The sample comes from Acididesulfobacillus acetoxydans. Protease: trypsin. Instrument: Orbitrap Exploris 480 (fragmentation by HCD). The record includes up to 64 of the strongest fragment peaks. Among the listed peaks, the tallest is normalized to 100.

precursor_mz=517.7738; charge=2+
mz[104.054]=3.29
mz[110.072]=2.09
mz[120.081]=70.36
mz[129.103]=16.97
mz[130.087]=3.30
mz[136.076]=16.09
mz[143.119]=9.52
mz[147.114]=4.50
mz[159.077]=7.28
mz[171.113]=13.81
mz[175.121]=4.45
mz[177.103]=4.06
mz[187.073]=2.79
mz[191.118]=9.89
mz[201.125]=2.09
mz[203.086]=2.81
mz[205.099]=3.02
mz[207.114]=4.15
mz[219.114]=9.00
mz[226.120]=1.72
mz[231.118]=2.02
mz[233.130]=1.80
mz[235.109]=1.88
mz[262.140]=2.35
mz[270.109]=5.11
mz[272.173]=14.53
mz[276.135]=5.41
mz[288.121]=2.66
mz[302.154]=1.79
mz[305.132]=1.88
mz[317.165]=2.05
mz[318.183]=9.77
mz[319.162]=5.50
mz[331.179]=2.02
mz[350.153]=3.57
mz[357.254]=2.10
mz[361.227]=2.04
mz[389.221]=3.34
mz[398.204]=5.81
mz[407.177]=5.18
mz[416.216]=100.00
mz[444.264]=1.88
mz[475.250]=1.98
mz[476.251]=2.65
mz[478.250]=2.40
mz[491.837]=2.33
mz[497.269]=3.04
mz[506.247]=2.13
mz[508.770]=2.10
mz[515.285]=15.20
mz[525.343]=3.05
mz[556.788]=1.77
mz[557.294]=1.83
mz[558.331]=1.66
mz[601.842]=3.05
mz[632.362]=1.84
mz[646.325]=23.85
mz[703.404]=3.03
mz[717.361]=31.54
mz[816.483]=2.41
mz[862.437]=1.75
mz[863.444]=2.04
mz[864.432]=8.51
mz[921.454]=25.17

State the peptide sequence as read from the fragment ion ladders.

Precursor record: m/z 517.7738 | charge 2+ | neutral mass 1033.533 Da.

y series, C-terminal residue first, counted from water plus a proton (19.018):
y1 147.114: +128.096 = K
y2 262.140: +115.026 = D
y3 319.162: +57.022 = G
y4 416.216: +97.054 = P
y5 515.285: +99.069 = V
y6 646.325: +131.040 = M
y7 717.361: +71.036 = A
y8 864.432: +147.071 = F
y9 921.454: +57.022 = G
Mass difference, last y ion to MH+: 113.09 = L/I

We read the b series from the N-terminus, starting from a proton (1.007):
b2 171.113: +170.106 = perhaps A + V, or G + L/I (order unknown)
b3 318.183: +147.070 = F
b4 389.221: +71.038 = A

The peptide in the match is LGFAMVPGDK, at 1033.527 Da by calculation. The ladders do not distinguish L from I.

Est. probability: 99%
Labelled peaks:
416.216	y4
120.081	imm. F
717.361	y7
921.454	y9
646.325	y6
129.103	y1-H2O
515.285	y5
171.113	b2
191.118	internal-FA-CO
318.183	b3
143.119	a2
219.114	internal-FA
864.432	y8
398.204	y4-H2O
319.162	y3
276.135	internal-GFA
407.177	internal-GFAM
270.109	internal-PGD
147.114	y1
177.103	internal-GF-CO
350.153	internal-FAM
389.221	b4
130.087	y1-NH3
104.054	imm. M
497.269	y5-H2O
205.099	internal-GF
203.086	internal-AM
262.140	y2
508.770	prec-H2O++
361.227	a4
231.118	internal-MV
302.154	internal-AMV